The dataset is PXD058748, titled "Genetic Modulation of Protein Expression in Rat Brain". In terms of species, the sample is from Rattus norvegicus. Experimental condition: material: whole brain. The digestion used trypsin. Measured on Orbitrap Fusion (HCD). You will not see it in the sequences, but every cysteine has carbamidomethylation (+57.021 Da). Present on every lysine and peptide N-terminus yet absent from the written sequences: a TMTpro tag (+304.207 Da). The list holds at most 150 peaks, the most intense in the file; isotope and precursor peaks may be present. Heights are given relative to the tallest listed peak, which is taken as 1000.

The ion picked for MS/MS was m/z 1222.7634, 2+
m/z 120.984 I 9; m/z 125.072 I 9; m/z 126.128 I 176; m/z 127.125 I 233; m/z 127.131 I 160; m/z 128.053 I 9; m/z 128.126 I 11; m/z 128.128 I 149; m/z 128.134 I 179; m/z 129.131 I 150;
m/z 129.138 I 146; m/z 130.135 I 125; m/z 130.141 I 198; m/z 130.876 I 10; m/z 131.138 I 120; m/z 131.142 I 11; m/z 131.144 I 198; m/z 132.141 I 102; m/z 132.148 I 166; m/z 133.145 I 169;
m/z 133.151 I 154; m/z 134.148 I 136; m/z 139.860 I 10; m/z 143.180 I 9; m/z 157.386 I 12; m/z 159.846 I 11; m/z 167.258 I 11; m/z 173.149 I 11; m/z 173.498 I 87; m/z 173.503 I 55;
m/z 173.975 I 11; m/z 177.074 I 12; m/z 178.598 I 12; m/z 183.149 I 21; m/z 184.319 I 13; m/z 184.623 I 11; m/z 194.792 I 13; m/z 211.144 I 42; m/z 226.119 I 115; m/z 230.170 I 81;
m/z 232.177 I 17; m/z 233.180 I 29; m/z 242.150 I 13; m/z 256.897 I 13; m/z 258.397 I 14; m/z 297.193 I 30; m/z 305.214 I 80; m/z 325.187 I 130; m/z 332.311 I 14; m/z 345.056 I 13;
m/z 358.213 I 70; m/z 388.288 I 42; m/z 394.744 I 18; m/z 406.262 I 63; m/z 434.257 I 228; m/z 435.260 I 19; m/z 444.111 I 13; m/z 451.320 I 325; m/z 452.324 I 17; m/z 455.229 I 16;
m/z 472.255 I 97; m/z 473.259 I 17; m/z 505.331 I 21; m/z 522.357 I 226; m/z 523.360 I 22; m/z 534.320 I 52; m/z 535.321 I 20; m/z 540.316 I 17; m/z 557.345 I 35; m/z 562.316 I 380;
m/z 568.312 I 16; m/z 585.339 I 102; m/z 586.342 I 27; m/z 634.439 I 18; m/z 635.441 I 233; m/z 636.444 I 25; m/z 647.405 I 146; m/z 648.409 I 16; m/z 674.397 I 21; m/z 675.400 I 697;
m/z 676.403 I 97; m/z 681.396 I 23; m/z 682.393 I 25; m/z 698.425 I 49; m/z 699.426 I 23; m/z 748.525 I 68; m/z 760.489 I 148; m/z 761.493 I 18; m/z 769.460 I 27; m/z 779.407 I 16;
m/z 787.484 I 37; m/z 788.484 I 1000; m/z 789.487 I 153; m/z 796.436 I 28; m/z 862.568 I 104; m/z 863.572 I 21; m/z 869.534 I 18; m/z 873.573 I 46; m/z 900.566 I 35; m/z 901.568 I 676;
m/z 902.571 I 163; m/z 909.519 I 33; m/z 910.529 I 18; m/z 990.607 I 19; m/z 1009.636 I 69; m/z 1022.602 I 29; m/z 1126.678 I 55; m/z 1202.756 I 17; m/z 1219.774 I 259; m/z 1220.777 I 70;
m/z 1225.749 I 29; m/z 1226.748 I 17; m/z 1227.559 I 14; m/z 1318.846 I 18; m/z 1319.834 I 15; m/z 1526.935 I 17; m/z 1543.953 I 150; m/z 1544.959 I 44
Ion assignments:
| m/z | ion |
|---|---|
| 451.320 | y1 |
| 522.357 | y2 |
| 635.441 | y3 |
| 748.525 | y4 |
| 862.568 | y5 |
| 1009.636 | y6 |
| 1219.774 | y8 |
| 1318.846 | y9 |
| 1543.953 | y11 |
| 434.257 | b1 |
| 562.316 | b2 |
| 675.400 | b3 |
| 788.484 | b4 |
| 901.568 | b5 |
| 1126.678 | b7 |
| 1225.749 | b8 |
| 505.331 | y2-NH3 |
| 1202.756 | y8-NH3 |
| 1526.935 | y11-NH3 |
| 406.262 | a1 |
| 534.320 | a2 |
| 647.405 | a3 |
| 760.489 | a4 |
| 873.573 | a5 |
| 183.149 | internal-IP-CO |
| 211.144 | internal-IP |
| 226.119 | internal-PQ |
| 242.150 | internal-QL |
| 325.187 | internal-PQV |
| 358.213 | internal-PLF |
| 472.255 | internal-PLFN |
| 535.321 | internal-PQVPL |
| 585.339 | internal-PLFNI |
| 682.393 | internal-PQVPLF |
| 698.425 | internal-PLFNIL |
| 305.214 | intact tag |
| 126.128 | tag reporter |
| 127.125 | tag reporter |
| 127.131 | tag reporter |
| 128.126 | tag reporter |
| 128.128 | tag reporter |
| 128.134 | tag reporter |
| 129.131 | tag reporter |
| 129.138 | tag reporter |
| 130.135 | tag reporter |
| 130.141 | tag reporter |
| 131.138 | tag reporter |
| 131.142 | tag reporter |
| 131.144 | tag reporter |
| 132.141 | tag reporter |
| 132.148 | tag reporter |
| 133.145 | tag reporter |
| 133.151 | tag reporter |
| 134.148 | tag reporter |
| 435.260 | b1 iso1 |
| 452.324 | y1 iso1 |
| 473.259 | internal-PLFN iso1 |
| 523.360 | y2 iso1 |
| 586.342 | internal-PLFNI iso1 |
| 636.444 | y3 iso1 |
| 648.409 | a3 iso1 |
| 676.403 | b3 iso1 |
| 699.426 | internal-PLFNIL iso1 |
| 761.493 | a4 iso1 |
| 789.487 | b4 iso1 |
| 863.572 | y5 iso1 |
| 902.571 | b5 iso1 |
| 1220.777 | y8 iso1 |
| 1226.748 | b8 iso1 |
| 1544.959 | y11 iso1 |
Top hit: EQLIIPQVPLFNILAK
ID confidence: near certain
Mods: only the fixed ones
Molecular formula: C104[13C]14H196N22[15N]4O28
Explained intensity: 90%
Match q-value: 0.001
Protein match: Ubiquitin carboxyl-terminal hydrolase 39 (Usp39, A6IAA2)
Position in protein: 405-420
Taxon: Rattus norvegicus
Order not fixed by the main ion series: P6-Q7, P9-L10